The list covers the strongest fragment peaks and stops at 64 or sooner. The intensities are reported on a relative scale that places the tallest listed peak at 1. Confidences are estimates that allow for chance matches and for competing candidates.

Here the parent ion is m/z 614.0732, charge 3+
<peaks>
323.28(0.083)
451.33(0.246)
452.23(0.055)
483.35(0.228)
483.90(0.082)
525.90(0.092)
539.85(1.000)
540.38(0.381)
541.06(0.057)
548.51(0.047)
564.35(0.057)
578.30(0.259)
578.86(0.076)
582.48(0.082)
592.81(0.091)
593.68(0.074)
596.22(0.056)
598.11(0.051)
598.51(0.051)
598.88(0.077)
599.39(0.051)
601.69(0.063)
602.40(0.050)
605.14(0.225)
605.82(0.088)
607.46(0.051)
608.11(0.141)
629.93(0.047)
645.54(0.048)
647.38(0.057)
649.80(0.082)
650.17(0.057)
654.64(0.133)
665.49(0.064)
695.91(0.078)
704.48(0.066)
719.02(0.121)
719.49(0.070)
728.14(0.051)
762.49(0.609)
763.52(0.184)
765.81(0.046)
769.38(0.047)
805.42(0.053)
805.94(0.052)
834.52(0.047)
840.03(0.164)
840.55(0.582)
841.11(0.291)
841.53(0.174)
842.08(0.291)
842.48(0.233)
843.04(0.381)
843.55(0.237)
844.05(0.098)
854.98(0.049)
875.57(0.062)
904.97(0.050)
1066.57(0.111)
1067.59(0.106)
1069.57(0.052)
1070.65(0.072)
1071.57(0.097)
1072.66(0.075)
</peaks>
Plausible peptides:
1. [+304.2071]-VK[+304.2071]ELPTLK[+304.2071]	99%
Mods: a TMTpro tag on the N-terminus, a TMTpro tag on K2 and a TMTpro tag on K8 | Error: -2.0 ppm | Intensity explained: 32% | Protein: Phosphatidylinositol 5-phosphate 4-kinase type-2 gamma (PIP4K2C, Q8TBX8) | Protein positions: 234-241
Annotated peaks: 451.33 y1, 564.35 y2, 665.49 y3, 762.49 y4, 875.57 y5, 719.02 y7++, 483.35 b3++, 539.85 b4++, 647.38 y3-H2O, 608.11 p-H2O+++, 452.23 y1 isotope, 763.52 y4 isotope

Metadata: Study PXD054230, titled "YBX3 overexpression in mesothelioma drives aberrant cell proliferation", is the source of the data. Organism of origin: Homo sapiens. The sample: material: cultured cells; mixed conditions: mesothelioma patient-derived cell lines 7T, 8T, 13T and healthy primary control cells. Protease for the digest: trypsin. Instrument: Orbitrap Fusion Lumos (fragmentation by CID). Low-resolution MS/MS; allow 0.5 m/z on fragment masses.